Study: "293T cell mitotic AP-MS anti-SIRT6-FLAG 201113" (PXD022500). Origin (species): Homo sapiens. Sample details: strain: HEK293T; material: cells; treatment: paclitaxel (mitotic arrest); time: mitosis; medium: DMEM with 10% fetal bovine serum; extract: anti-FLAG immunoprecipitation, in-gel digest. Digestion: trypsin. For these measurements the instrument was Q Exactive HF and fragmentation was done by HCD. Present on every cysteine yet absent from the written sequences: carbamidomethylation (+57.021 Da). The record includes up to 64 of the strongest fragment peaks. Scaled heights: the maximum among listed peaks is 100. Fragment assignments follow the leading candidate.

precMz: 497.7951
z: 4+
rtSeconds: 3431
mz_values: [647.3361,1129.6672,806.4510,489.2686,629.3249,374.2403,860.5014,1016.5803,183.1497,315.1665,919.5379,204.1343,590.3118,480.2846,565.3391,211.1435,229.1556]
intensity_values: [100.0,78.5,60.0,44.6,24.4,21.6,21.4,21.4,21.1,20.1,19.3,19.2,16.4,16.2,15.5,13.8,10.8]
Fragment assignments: {"a2": 183.1497, "y2": 204.1343, "b2": 211.1435, "y7-H2O 2+": 315.1665, "y4": 374.2403, "b9 2+": 480.2846, "y5": 489.2686, "b11 2+": 565.3391, "y6": 590.3118, "y7-H2O": 629.3249, "y7": 647.3361, "b8": 860.5014, "b11": 1129.6672}
Possible identities:
1. LPIPRPGEVLGLVGTN[Deamidated]GIGK	very likely, 90%
Mods: deamidation on N16 | Elemental formula: C90H154N24O26 | Mass error: +2.4 ppm | Explained intensity: 79% | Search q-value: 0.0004 | Protein match: ATP-binding cassette sub-family E member 1 (ABCE1, P61221) | Species: Homo sapiens | Order not fixed by the main ion series: L1-P2, I3-E8, L10-G11, L12-V13, G17-I18, G19-K20